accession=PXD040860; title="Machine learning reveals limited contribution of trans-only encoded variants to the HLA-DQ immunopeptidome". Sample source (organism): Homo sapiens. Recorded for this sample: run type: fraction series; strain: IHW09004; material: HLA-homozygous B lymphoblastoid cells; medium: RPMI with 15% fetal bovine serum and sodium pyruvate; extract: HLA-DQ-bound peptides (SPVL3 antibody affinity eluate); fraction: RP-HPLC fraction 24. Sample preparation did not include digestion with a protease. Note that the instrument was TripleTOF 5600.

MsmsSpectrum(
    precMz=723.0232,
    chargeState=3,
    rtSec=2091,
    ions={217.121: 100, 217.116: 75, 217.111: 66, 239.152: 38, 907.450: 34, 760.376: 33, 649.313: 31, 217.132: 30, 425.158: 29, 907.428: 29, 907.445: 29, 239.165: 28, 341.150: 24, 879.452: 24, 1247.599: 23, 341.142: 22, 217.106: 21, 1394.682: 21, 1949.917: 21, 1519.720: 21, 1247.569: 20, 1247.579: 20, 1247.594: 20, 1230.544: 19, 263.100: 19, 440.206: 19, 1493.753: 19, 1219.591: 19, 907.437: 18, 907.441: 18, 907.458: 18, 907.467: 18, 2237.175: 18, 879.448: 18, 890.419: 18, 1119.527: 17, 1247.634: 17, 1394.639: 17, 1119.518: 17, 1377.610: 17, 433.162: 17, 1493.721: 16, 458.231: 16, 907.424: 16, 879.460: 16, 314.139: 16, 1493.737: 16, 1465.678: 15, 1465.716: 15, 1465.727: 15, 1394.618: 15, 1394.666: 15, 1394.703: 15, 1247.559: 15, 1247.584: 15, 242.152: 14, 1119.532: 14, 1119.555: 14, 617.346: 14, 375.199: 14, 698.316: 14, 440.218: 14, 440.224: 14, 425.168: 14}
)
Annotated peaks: 217.116 = y2, 263.100 = b2, 760.376 = b6, 907.441 = b7, 1119.518 = b9, 1247.579 = b10, 1394.639 = b11, 1493.721 = b12, 314.139 = y3-H2O, 890.419 = b7-NH3, 1230.544 = b10-NH3, 1377.610 = b11-NH3, 879.448 = a7, 1219.591 = a10, 1465.716 = a12
Suggested sequence: FDLNRNFPDQFVQITDPT
Match confidence: very likely, 90%
PTMs: none | Theoretical neutral mass: 2166.0382 Da | Precursor error: +4.4 ppm | Intensity explained: 24% | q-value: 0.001 | Taxon: Homo sapiens | Observed mass: 2166.048 Da